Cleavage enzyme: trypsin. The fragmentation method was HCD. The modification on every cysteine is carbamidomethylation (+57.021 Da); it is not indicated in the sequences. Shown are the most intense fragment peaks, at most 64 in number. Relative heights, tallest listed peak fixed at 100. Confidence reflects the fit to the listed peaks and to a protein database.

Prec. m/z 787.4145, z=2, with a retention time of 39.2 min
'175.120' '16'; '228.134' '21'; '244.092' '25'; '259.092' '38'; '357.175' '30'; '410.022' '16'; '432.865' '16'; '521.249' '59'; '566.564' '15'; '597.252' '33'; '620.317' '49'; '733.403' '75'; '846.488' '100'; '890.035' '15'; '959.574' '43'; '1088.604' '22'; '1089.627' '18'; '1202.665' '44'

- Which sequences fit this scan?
  EEINEIILVGGMTR
Est. probability: 99%

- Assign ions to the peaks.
    175.120 y1
  228.134 internal IN
  244.092 internal NE
  259.092 b2
  357.175 internal EIN
  521.249 y5
  597.252 b5-H2O
  620.317 y6
  733.403 y7
  846.488 y8
  959.574 y9
  1088.604 y10
  1202.665 y11

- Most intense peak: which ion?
  The identity of the m/z 846.488 peak is y8: the last 8 residues (ILVGGMTR), charge 1+.

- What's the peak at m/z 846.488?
  m/z 846.488 is labelled y8, which refers to the last 8 residues (ILVGGMTR), charge 1+.

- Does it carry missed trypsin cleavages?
  Zero.